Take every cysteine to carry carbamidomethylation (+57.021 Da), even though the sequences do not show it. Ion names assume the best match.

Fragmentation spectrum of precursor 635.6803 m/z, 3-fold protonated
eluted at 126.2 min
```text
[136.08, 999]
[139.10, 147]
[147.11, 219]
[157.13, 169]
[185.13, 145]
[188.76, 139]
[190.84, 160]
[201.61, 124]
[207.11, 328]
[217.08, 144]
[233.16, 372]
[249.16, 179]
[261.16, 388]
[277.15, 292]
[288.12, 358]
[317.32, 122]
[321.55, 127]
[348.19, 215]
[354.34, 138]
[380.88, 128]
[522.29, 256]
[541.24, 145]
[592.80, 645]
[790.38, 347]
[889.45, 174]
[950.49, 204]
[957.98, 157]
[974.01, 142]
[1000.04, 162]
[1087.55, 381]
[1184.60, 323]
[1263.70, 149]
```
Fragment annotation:
mz,ion
790.38,y6
889.45,y7
1087.55,y9
1184.60,y10
592.80,y10++
261.16,b2
233.16,a2
157.13,internal LA-CO
185.13,internal LA
249.16,internal YL-CO
277.15,internal YL
348.19,internal YLA
136.08,imm(Y)
Ranking:
1) LFYLALPPTVYHDVTR, good, 90%
Calculated mass: 1904.0196 Da | Intensity explained: 58% | Backbone bonds with an ion: 5 of 15 | From protein: Glucose-6-phosphate 1-dehydrogenase (G6PD, A0A671W2T6) | Protein positions: 162-177 | Observed mass: 1904.019 Da | Order not fixed by the main ion series: L1-F2, Y3-L6, P8-T9, Y11-R16

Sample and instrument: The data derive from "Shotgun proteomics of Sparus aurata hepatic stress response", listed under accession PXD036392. Taxonomy: Sparus aurata. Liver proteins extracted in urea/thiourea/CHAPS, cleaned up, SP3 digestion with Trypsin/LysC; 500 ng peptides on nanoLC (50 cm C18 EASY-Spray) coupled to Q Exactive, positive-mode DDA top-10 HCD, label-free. Sample details: material: liver; trial: overcrowding; time: 54 days. enzyme=trypsin. The instrument in this experiment was Q Exactive.